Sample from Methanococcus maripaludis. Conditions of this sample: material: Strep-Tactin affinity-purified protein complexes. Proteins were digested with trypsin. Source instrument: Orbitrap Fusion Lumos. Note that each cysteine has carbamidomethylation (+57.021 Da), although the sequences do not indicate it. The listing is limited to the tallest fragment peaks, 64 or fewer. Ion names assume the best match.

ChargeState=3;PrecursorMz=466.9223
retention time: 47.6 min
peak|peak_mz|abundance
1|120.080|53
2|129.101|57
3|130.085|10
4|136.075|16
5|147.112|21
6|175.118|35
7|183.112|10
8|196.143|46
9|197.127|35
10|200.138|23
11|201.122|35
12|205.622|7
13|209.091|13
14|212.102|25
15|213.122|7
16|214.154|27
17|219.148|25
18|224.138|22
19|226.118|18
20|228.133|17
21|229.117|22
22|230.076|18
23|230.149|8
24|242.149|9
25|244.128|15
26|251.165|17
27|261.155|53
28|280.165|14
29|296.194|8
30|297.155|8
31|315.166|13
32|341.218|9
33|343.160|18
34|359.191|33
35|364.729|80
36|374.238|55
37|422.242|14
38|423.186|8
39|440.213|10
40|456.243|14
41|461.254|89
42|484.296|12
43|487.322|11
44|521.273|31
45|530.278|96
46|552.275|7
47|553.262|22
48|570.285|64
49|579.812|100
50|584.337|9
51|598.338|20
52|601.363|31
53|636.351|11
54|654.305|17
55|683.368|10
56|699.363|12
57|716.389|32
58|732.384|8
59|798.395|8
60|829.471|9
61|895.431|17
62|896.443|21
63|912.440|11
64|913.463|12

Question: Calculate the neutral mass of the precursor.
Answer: 1397.745 Da, from (m/z − 1.00728) × 3.

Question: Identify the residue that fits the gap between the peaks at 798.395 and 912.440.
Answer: The observed gap, 114.045, agrees with the residue mass of asparagine (N), 114.043.

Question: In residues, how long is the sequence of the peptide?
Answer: The peptide is 12 residues long.

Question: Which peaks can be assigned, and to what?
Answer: {"y1-H2O": 129.101, "y1-NH3": 130.085, "y1": 147.112, "b2-NH3": 213.122, "b2": 230.149, "y2-NH3": 244.128, "y2": 261.155, "internal NIL": 341.218, "internal NLD": 343.160, "b3": 359.191, "y3": 374.238, "internal PNLD": 440.213, "b4": 456.243, "y4": 487.322, "b5-H2O": 552.275, "b5-NH3": 553.262, "b5": 570.285, "y5-NH3": 584.337, "y5": 601.363, "b6": 683.368, "y6-NH3": 699.363, "y6": 716.389, "b7": 798.395, "y7": 829.471, "b8": 912.440}

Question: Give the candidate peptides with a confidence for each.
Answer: KTEPNLDNILNK (secure, 99%)

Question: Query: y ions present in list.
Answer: y1, y2, y3, y4, y5, y6 and y7.

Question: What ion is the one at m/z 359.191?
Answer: At m/z 359.191 the ion is b3, which denotes the first 3 residues (KTE), charge 1+.

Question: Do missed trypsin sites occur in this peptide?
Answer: Total missed: 1 (after K1).

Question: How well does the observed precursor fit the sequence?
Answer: The mass error is -4.5 ppm, as the calculated m/z is 466.9244.